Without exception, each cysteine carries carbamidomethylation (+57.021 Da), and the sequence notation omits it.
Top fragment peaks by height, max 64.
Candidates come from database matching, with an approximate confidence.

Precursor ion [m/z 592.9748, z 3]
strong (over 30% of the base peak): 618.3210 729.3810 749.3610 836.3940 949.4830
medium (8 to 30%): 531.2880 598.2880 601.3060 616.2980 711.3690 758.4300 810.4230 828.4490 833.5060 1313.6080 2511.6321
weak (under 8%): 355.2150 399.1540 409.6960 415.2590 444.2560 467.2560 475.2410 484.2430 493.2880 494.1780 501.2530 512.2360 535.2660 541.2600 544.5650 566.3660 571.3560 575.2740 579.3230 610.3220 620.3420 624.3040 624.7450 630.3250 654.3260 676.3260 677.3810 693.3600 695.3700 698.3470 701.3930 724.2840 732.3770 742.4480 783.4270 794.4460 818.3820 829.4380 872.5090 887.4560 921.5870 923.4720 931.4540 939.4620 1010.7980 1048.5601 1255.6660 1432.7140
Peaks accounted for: 531.2880 -> y5, 618.3210 -> y6 +S, 749.3610 -> y7 +M, 836.3940 -> y8 +S, 949.4830 -> y9 +L, 475.2410 -> y9++, 1048.5601 -> y10 +V, 616.2980 -> b6, 729.3810 -> b7 +I, 828.4490 -> b8 +V, 601.3060 -> y6-NH3, 818.3820 -> y8-H2O, 409.6960 -> y8-H2O++, 931.4540 -> y9-H2O, 541.2600 -> b5-H2O, 598.2880 -> b6-H2O, 711.3690 -> b7-H2O, 810.4230 -> b8-H2O
Proposed peptide: SLQETGIVLSMSDGIAR
Est. probability: 90%
Next best: none close
Mods: none; Elemental formula: C74H129N21O27S; Theoretical neutral mass: 1775.9087 Da; Precursor mass error: -3.5 ppm; Intensity explained: 62%; Protein match: ATP synthase subunit alpha (atp1, A0A222AK68); Species: Phytophthora nicotianae; Precursor neutral mass: 1775.903 Da; Residues whose order the peaks leave open: S1-G6, D13-R17

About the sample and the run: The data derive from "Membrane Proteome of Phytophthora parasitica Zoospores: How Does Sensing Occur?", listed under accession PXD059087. The sample was obtained from Phytophthora nicotianae. Protease: trypsin. MS/MS acquired on timsTOF Pro.